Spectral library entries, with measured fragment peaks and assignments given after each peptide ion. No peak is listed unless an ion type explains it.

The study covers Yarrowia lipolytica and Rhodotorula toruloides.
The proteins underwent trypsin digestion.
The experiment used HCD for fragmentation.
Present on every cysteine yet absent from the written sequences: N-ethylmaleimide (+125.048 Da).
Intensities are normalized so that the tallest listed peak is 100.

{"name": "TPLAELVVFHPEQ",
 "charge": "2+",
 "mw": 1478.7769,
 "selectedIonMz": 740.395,
 "masses": [120.080, 147.076, 171.112, 183.148, 199.107, 211.144, 227.102, 282.181, 294.180, 312.191, 314.170, 355.235, 365.218, 373.172, 383.229, 411.223, 483.271, 492.222, 494.263, 510.232, 512.273, 607.348, 623.377, 625.358, 657.302, 667.363, 689.874, 706.414, 724.428, 731.390, 756.370, 823.494, 855.439, 968.526, 1097.568, 1107.626, 1168.607, 1281.690],
 "heights": [13, 13, 34, 15, 46, 14, 17, 14, 11, 50, 13, 10, 9, 92, 48, 13, 11, 13, 15, 34, 45, 17, 9, 47, 39, 21, 41, 9, 38, 18, 74, 15, 100, 55, 79, 32, 97, 50],
 "label": ["imm(F)", "y1", "a2", "int. PL-CO", "b2", "int. PL", "int. PE", "int. PLA", "b3-H2O", "b3", "int. LAE", "a4", "b4-H2O", "y3", "b4", "int. PLAE", "int. VVFH", "y4-H2O", "b5-H2O", "y4", "b5", "b6-H2O", "int. PLAELV", "b6", "y5", "b12 2+", "y12 2+", "b7-H2O", "b7", "p-H2O 2+", "y6", "b8", "y7", "y8", "y9", "b10", "y10", "y11"]}
Probability correct: 99%

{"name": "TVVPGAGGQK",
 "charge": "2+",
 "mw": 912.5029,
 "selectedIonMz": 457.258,
 "masses": [129.101, 147.112, 173.127, 201.122, 307.666, 332.193, 517.272, 614.325, 713.390],
 "heights": [13, 10, 59, 68, 34, 8, 16, 100, 23],
 "label": ["y1-H2O", "y1", "a2", "b2", "y7 2+", "y3", "y6", "y7", "y8"]}
Probability correct: 99%